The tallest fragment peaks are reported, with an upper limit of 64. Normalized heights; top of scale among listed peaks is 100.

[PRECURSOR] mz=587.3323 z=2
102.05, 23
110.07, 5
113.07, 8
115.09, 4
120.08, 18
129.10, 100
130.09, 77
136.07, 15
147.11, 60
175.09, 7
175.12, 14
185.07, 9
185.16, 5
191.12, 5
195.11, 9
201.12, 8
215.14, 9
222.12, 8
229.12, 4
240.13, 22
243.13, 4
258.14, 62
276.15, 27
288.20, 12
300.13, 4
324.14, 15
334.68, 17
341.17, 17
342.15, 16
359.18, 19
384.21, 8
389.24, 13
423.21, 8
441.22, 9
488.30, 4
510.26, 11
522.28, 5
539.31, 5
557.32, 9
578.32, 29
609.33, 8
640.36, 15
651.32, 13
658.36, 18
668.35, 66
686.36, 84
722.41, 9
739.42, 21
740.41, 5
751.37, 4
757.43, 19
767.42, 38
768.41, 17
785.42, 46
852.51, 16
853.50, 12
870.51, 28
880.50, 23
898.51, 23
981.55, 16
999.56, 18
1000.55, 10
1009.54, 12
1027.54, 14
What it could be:
1. W[Oxidation]RVVEVLEK (moderate, 75%)
Peak assignments:
102.05, 23 (E immonium)
110.07, 5 (n/a)
113.07, 8 (n/a)
115.09, 4 (n/a)
120.08, 18 (n/a)
129.10, 100 (y(1)-18)
130.09, 77 (y(1)-17)
136.07, 15 (n/a)
147.11, 60 (y(1))
175.09, 7 (a(1))
175.12, 14 (n/a)
185.07, 9 (n/a)
185.16, 5 (n/a)
191.12, 5 (n/a)
195.11, 9 (n/a)
201.12, 8 (int(VE-28))
215.14, 9 (int(LE-28))
222.12, 8 (n/a)
229.12, 4 (int(VE))
240.13, 22 (n/a)
243.13, 4 (int(LE))
258.14, 62 (y(2)-18)
276.15, 27 (y(2))
288.20, 12 (n/a)
300.13, 4 (n/a)
324.14, 15 (n/a)
334.68, 17 (b(5)-18(2+))
341.17, 17 (b(2)-18)
342.15, 16 (b(2)-17)
359.18, 19 (b(2))
384.21, 8 (b(6)-18(2+))
389.24, 13 (y(3))
423.21, 8 (n/a)
441.22, 9 (b(3)-17)
488.30, 4 (y(4))
510.26, 11 (n/a)
522.28, 5 (n/a)
539.31, 5 (b(4)-18)
557.32, 9 (b(4))
578.32, 29 (parent-18(2+))
609.33, 8 (n/a)
640.36, 15 (n/a)
651.32, 13 (n/a)
658.36, 18 (a(5))
668.35, 66 (b(5)-18)
686.36, 84 (b(5))
722.41, 9 (n/a)
739.42, 21 (n/a)
740.41, 5 (n/a)
751.37, 4 (n/a)
757.43, 19 (a(6))
767.42, 38 (b(6)-18)
768.41, 17 (n/a)
785.42, 46 (b(6))
852.51, 16 (n/a)
853.50, 12 (n/a)
870.51, 28 (n/a)
880.50, 23 (b(7)-18)
898.51, 23 (b(7))
981.55, 16 (n/a)
999.56, 18 (a(8))
1000.55, 10 (n/a)
1009.54, 12 (b(8)-18)
1027.54, 14 (b(8))

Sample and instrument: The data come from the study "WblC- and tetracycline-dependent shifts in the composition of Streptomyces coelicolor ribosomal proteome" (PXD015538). The sample was obtained from Streptomyces coelicolor A3(2). Sample details: strain: A3(2); material: 70S ribosome fraction; genotype: wild type; treatment: untreated. Enzyme: trypsin. Fragmentation was carried out by HCD, with Q Exactive as the instrument.